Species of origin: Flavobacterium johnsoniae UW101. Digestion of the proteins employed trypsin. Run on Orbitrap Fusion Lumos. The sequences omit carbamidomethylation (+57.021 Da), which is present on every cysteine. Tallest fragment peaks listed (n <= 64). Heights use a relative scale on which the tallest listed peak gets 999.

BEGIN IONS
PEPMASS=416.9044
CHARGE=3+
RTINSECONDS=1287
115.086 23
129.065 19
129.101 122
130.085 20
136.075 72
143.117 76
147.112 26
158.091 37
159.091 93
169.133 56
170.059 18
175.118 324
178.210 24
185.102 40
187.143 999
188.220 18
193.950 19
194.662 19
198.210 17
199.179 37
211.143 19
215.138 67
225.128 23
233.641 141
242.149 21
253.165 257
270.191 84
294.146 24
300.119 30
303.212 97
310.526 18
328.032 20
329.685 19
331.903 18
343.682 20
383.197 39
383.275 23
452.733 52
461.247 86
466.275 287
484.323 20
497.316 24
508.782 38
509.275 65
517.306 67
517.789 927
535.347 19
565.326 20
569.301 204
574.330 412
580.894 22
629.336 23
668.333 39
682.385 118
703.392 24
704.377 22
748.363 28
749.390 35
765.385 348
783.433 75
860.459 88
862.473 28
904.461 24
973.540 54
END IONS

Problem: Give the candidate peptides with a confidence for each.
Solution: TLIRPSDYKR (firm, 99%)

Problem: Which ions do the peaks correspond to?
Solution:
175.118 y1
303.212 y2
466.275 y3
233.641 y3++
668.333 y5
765.385 y6
383.197 y6++
461.247 y7++
517.789 y8++
574.330 y9++
215.138 b2
484.323 b4
783.433 b7
158.091 y1-NH3
225.128 y3-NH3++
748.363 y6-NH3
904.461 y7-NH3
452.733 y7-NH3++
508.782 y8-H2O++
509.275 y8-NH3++
565.326 y9-H2O++
187.143 a2
270.191 internal-IR
300.119 internal-PSD
383.275 internal-LIR
136.075 imm(Y)

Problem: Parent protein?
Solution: histidine kinase (Fjoh_3789, A5FDB3), residues 474 to 483.

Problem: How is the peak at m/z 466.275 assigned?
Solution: Peak m/z 466.275 -> y3: the last 3 residues (YKR), charge 1+.

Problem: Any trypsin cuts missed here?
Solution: The sequence shows 1: after K9.

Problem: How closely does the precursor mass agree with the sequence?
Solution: From the calculated m/z, 416.9068, an error of -5.8 ppm follows.